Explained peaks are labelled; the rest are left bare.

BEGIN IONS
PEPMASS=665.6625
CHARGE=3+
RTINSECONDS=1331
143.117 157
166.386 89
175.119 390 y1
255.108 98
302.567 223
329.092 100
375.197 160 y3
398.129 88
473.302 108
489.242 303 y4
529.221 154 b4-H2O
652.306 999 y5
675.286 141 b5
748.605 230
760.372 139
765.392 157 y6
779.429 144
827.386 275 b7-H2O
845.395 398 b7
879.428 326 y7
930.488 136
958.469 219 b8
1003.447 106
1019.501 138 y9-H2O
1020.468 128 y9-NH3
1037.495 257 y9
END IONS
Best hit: ETC(cam)RQLGLGTNIYNAER
Estimated probability: 0.99
PTMs: carbamidomethylation on C3 | Theoretical neutral mass: 1993.9640 Da | Explained intensity: 71% | Cleavages seen: 9 of 16 | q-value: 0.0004 | Measured neutral mass: 1993.966 Da | Order taken from the database: E1-Q5, L6-G7, G9-T10, A15-E16

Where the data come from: Sample origin: Saccharomyces cerevisiae. Sample conditions: strain: BY4741; material: anti-HA immunoprecipitate of cell lysate; genotype: rub1 deletion expressing HA-tagged yeast Rub1; treatment: anti-HA immunoprecipitation; medium: YPD; extract: in-gel tryptic digest. Peptides were generated by digestion with trypsin. Data were collected with HCD fragmentation on Q Exactive HF.